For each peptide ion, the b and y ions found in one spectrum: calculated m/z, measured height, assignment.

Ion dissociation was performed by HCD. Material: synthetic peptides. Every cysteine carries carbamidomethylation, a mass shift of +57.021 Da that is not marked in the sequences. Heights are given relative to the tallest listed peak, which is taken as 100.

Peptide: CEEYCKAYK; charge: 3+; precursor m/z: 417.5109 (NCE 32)
1) 147.113=100.0 <y1+>
2) 255.158=8.3 <y4++>
3) 290.081=42.8 <b2+>
4) 310.176=65.2 <y2+>
5) 335.173=35.4 <y5++>
6) 381.213=80.1 <y3+>
7) 416.705=58.0 <y6++>
8) 419.123=52.1 <b3+>
9) 481.226=11.5 <y7++>
10) 509.308=48.0 <y4+>
11) 545.747=6.7 <y8++>
12) 582.186=13.7 <b4+>
13) 669.339=64.4 <y5+>
14) 742.217=4.0 <b5+>
15) 832.402=25.3 <y6+>
16) 961.445=4.4 <y7+>

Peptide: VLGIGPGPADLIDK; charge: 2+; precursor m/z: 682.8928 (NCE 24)
1) 147.113=10.4 <y1+>
2) 213.160=31.5 <b2+>
3) 262.140=4.7 <y2+>
4) 270.181=52.1 <b3+>
5) 383.265=23.2 <b4+>
6) 440.287=19.3 <b5+>
7) 463.253=17.3 <y9++>
8) 491.764=29.6 <y10++>
9) 548.306=6.1 <y11++>
10) 576.817=31.0 <y12++>
11) 633.359=14.8 <y13++>
12) 771.425=7.6 <y7+>
13) 828.446=6.6 <y8+>
14) 925.499=66.7 <y9+>
15) 982.520=100.0 <y10+>
16) 1095.604=6.2 <y11+>
17) 1152.626=30.4 <y12+>

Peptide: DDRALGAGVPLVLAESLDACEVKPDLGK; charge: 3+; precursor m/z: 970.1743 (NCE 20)
1) 147.113=13.8 <y1+>
2) 204.134=21.9 <y2+>
3) 317.218=42.3 <y3+>
4) 529.298=100.0 <y5+>
5) 558.790=45.6 <y10++>
6) 571.283=10.4 <b5+>
7) 582.822=27.5 <b12++>
8) 616.303=8.5 <y11++>
9) 639.364=22.5 <b13++>
10) 657.393=28.0 <y6+>
11) 716.361=14.2 <y13++>
12) 756.461=11.6 <y7+>
13) 855.432=56.2 <b9+>
14) 872.943=12.0 <y16++>
15) 932.494=88.8 <b19++>
16) 1027.546=16.1 <y19++>
17) 1045.535=20.6 <y9+>
18) 1065.569=15.9 <b11+>
19) 1077.031=9.3 <b21++>
20) 1116.572=14.1 <y10+>
21) 1126.565=20.7 <b22++>
22) 1164.637=17.0 <b12+>
23) 1190.612=28.5 <b23++>
24) 1226.162=8.3 <y24++>
25) 1231.599=29.6 <y11+>
26) 1277.721=13.2 <b13+>
27) 1296.652=38.6 <b25++>
28) 1344.683=14.1 <y12+>
29) 1348.758=11.1 <b14+>
30) 1431.715=18.1 <y13+>
31) 1477.801=10.6 <b15+>

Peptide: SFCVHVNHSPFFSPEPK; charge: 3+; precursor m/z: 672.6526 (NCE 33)
1) 147.113=11.1 <y1+>
2) 235.108=13.7 <b2+>
3) 244.166=100.0 <y2+>
4) 395.138=22.6 <b3+>
5) 470.261=28.3 <y4+>
6) 474.745=16.4 <y8++>
7) 491.222=17.7 <b8++>
8) 534.738=11.5 <b9++>
9) 557.293=19.4 <y5+>
10) 583.264=5.2 <b10++>
11) 631.266=15.7 <b5+>
12) 656.798=7.3 <b11++>
13) 704.361=25.3 <y6+>
14) 730.332=18.6 <b12++>
15) 730.334=18.6 <b6+>
16) 761.875=12.4 <y13++>
17) 811.410=3.8 <y14++>
18) 844.377=18.3 <b7+>
19) 851.430=23.0 <y7+>
20) 891.425=8.4 <y15++>
21) 948.483=61.1 <y8+>
22) 981.436=6.9 <b8+>
23) 1035.515=15.5 <y9+>
24) 1068.468=9.4 <b9+>
25) 1172.573=2.5 <y10+>
26) 1286.616=6.2 <y11+>

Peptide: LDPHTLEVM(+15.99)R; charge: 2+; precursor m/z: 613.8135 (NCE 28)
1) 175.119=1.3 <y1+>
2) 229.118=1.7 <b2+>
3) 322.154=0.3 <y2+>
4) 326.171=0.3 <b3+>
5) 421.223=1.6 <y3+>
6) 451.232=11.7 <y7++>
7) 463.230=2.5 <b4+>
8) 499.758=100.0 <y8++>
9) 550.265=2.8 <y4+>
10) 557.271=4.3 <y9++>
11) 564.278=1.5 <b5+>
12) 663.349=5.6 <y5+>
13) 677.362=0.7 <b6+>
14) 764.397=18.0 <y6+>
15) 806.404=0.3 <b7+>
16) 901.456=3.8 <y7+>
17) 998.509=2.6 <y8+>

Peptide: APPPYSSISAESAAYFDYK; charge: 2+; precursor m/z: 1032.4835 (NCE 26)
1) 147.113=2.5 <y1+>
2) 169.097=19.2 <b2+>
3) 266.150=6.3 <b3+>
4) 310.176=10.9 <y2+>
5) 363.203=0.6 <b4+>
6) 425.203=3.3 <y3+>
7) 526.266=2.0 <b5+>
8) 572.271=4.9 <y4+>
9) 613.298=2.2 <b6+>
10) 700.330=1.1 <b7+>
11) 735.335=3.5 <y5+>
12) 806.372=2.3 <y6+>
13) 813.414=3.0 <b8+>
14) 877.409=1.3 <y7+>
15) 899.912=3.2 <y16++>
16) 900.446=2.8 <b9+>
17) 948.439=100.0 <y17++>
18) 964.441=2.9 <y8+>
19) 971.483=1.3 <b10+>
20) 996.965=45.7 <y18++>
21) 1093.484=2.6 <y9+>
22) 1100.526=1.6 <b11+>
23) 1164.521=2.4 <y10+>
24) 1187.558=0.9 <b12+>
25) 1251.553=7.1 <y11+>
26) 1258.595=1.3 <b13+>
27) 1329.632=1.9 <b14+>
28) 1364.637=2.1 <y12+>
29) 1451.669=2.7 <y13+>
30) 1492.695=1.1 <b15+>
31) 1538.701=1.6 <y14+>
32) 1639.764=0.7 <b16+>
33) 1701.764=1.0 <y15+>
34) 1754.791=2.1 <b17+>
35) 1798.817=5.2 <y16+>
36) 1895.870=11.6 <y17+>

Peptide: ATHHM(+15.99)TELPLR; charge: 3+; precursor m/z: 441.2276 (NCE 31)
1) 173.092=5.2 <b2+>
2) 175.119=21.6 <y1+>
3) 193.132=13.3 <y3++>
4) 224.109=0.9 <b4++>
5) 249.674=2.4 <y4++>
6) 288.203=8.4 <y2+>
7) 297.626=3.1 <b5++>
8) 310.151=4.7 <b3+>
9) 348.150=8.5 <b6++>
10) 385.256=100.0 <y3+>
11) 412.671=13.6 <b7++>
12) 447.210=8.4 <b4+>
13) 469.213=3.0 <b8++>
14) 498.340=36.8 <y4+>
15) 506.766=9.1 <y8++>
16) 575.295=13.1 <y9++>
17) 594.245=1.1 <b5+>
18) 625.819=2.6 <y10++>
19) 627.382=16.1 <y5+>
20) 728.430=10.9 <y6+>
21) 824.336=7.2 <b7+>
22) 875.466=4.5 <y7+>
23) 937.420=2.2 <b8+>
24) 1012.524=1.0 <y8+>

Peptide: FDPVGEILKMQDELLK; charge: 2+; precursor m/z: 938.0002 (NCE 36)
1) 147.113=72.9 <y1+>
2) 260.197=72.1 <y2+>
3) 263.103=50.2 <b2+>
4) 360.155=35.3 <b3+>
5) 373.281=32.3 <y3+>
6) 459.224=8.9 <b4+>
7) 502.324=53.1 <y4+>
8) 516.245=19.7 <b5+>
9) 559.318=6.7 <y9++>
10) 617.350=24.3 <y5+>
11) 645.288=40.3 <b6+>
12) 708.892=25.0 <y12++>
13) 758.372=25.5 <b7+>
14) 806.953=52.9 <y14++>
15) 876.450=100.0 <y7+>
16) 1004.544=79.9 <y8+>
17) 1117.629=77.0 <y9+>
18) 1230.713=30.6 <y10+>
19) 1416.777=52.7 <y12+>

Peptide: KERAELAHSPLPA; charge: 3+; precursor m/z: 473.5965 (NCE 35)
1) 187.108=100.0 <y2+>
2) 258.145=3.9 <b2+>
3) 399.727=1.8 <b7++>
4) 468.257=22.2 <b8++>
5) 503.272=19.9 <y10++>
6) 511.773=49.3 <b9++>
7) 560.299=30.2 <b10++>
8) 614.326=3.1 <b5+>
9) 616.841=22.3 <b11++>
10) 645.844=1.5 <y12++>
11) 798.447=7.1 <b7+>
12) 935.506=3.8 <b8+>
13) 1022.538=2.7 <b9+>

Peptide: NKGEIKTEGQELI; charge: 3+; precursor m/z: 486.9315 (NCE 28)
1) 132.102=80.5 <y1+>
2) 243.145=12.7 <b2+>
3) 245.186=13.2 <y2+>
4) 429.209=10.8 <b4+>
5) 450.743=3.4 <b8++>
6) 542.293=24.7 <b5+>
7) 543.283=23.9 <b10++>
8) 607.804=100.0 <b11++>
9) 608.825=8.3 <y11++>
10) 664.346=28.4 <b12++>
11) 1085.559=7.2 <b10+>

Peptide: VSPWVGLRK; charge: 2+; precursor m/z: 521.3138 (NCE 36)
1) 147.113=2.6 <y1+>
2) 187.108=11.5 <b2+>
3) 303.214=2.1 <y2+>
4) 379.737=10.2 <y6++>
5) 416.298=3.2 <y3+>
6) 428.264=74.5 <y7++>
7) 470.240=2.9 <b4+>
8) 471.780=14.5 <y8++>
9) 473.319=60.1 <y4+>
10) 569.308=0.2 <b5+>
11) 572.388=100.0 <y5+>
12) 758.467=69.0 <y6+>
13) 855.520=43.8 <y7+>
14) 942.552=5.5 <y8+>

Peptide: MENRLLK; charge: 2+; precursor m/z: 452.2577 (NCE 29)
1) 147.113=82.2 <y1+>
2) 260.197=21.3 <y2+>
3) 261.090=23.3 <b2+>
4) 266.121=10.0 <b4++>
5) 322.216=16.7 <y5++>
6) 322.663=9.1 <b5++>
7) 373.281=2.4 <y3+>
8) 386.737=17.5 <y6++>
9) 529.382=5.3 <y4+>
10) 531.234=46.9 <b4+>
11) 643.425=92.6 <y5+>
12) 644.318=63.9 <b5+>
13) 757.403=97.3 <b6+>
14) 772.468=100.0 <y6+>